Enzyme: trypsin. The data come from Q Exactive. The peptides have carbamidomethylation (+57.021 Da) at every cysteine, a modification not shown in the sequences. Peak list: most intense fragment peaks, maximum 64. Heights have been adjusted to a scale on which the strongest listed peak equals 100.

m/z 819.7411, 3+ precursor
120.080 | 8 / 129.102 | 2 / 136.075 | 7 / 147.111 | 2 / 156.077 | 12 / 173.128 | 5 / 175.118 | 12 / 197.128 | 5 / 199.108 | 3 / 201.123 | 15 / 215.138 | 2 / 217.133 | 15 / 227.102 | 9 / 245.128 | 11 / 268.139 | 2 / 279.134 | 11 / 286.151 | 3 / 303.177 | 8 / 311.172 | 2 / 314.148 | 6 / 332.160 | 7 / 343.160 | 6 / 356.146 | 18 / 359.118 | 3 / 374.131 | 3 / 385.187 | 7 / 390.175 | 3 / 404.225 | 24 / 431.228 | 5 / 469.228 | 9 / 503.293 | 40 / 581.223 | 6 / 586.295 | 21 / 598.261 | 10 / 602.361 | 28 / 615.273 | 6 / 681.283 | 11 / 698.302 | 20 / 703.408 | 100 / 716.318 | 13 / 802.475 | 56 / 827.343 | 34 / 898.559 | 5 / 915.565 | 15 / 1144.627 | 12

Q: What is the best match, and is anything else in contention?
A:
1. SDGNQLTPEEIENDLVTVVTQR (confidence 99%)

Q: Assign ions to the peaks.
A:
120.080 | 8 none / 129.102 | 2 none / 136.075 | 7 none / 147.111 | 2 none / 156.077 | 12 none / 173.128 | 5 internal-VT-CO / 175.118 | 12 y1 / 197.128 | 5 internal-LT-H2O / 199.108 | 3 internal-TP / 201.123 | 15 internal-VT / 215.138 | 2 internal-LT / 217.133 | 15 none / 227.102 | 9 internal-PE / 245.128 | 11 none / 268.139 | 2 none / 279.134 | 11 none / 286.151 | 3 y2-NH3 / 303.177 | 8 y2 / 311.172 | 2 none / 314.148 | 6 none / 332.160 | 7 none / 343.160 | 6 internal-NDL / 356.146 | 18 internal-PEE / 359.118 | 3 internal-END / 374.131 | 3 b4 / 385.187 | 7 none / 390.175 | 3 none / 404.225 | 24 y3 / 431.228 | 5 none / 469.228 | 9 internal-PEEI / 503.293 | 40 y4 / 581.223 | 6 none / 586.295 | 21 none / 598.261 | 10 none / 602.361 | 28 y5 / 615.273 | 6 b6 / 681.283 | 11 none / 698.302 | 20 b7-H2O / 703.408 | 100 y6 / 716.318 | 13 b7 / 802.475 | 56 y7 / 827.343 | 34 none / 898.559 | 5 none / 915.565 | 15 y8 / 1144.627 | 12 y10

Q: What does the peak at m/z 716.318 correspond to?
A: m/z 716.318 represents b7, namely the first 7 residues (SDGNQLT), charge 1+.

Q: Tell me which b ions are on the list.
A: b4, b6 and b7.